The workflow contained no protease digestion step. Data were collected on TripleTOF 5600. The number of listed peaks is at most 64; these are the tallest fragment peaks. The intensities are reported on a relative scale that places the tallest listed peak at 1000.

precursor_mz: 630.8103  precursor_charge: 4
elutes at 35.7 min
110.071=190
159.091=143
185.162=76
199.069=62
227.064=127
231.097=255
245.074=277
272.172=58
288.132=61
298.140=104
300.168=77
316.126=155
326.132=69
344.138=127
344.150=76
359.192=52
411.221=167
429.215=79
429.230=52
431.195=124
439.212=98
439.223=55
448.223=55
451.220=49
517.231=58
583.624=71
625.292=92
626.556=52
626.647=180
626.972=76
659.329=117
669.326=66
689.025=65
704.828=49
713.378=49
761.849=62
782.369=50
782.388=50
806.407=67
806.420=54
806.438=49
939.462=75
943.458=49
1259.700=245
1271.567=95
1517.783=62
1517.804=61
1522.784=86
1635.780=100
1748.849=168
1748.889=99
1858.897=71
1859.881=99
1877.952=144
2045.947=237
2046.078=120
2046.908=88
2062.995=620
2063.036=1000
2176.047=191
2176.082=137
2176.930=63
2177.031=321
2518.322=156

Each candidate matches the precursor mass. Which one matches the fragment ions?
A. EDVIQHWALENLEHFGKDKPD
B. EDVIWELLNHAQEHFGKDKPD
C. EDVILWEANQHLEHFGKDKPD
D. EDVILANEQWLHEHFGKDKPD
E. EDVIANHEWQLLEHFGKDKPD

B

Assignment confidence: confident, 99%
Ions assigned: 110.071 (immonium H); 159.091 (immonium W); 227.064 (b2-18); 231.097 (y2); 245.074 (b2); 272.172 (internal-IW-28); 288.132 (internal-WE-28); 300.168 (internal-IW); 316.126 (internal-WE); 326.132 (b3-18); 344.150 (b3); 359.192 (y3); 429.215 (internal-IWE); 439.223 (b4-18); 448.223 (internal-FGKD); 583.624 (y15(3+)); 625.292 (b10(2+)); 626.556 (precursor-17(4+)); 626.647 (y16(3+)); 626.972 (y16(3+) isotope); 659.329 (y6); 704.828 (y12(2+)); 761.849 (y13(2+)); 806.407 (y7); 939.462 (y16(2+)); 943.458 (y8); 1271.567 (y11); 1635.780 (y14); 1748.889 (y15); 1859.881 (y16-18); 1877.952 (y16); 2045.947 (y17-18); 2046.908 (y17-17); 2177.031 (y18)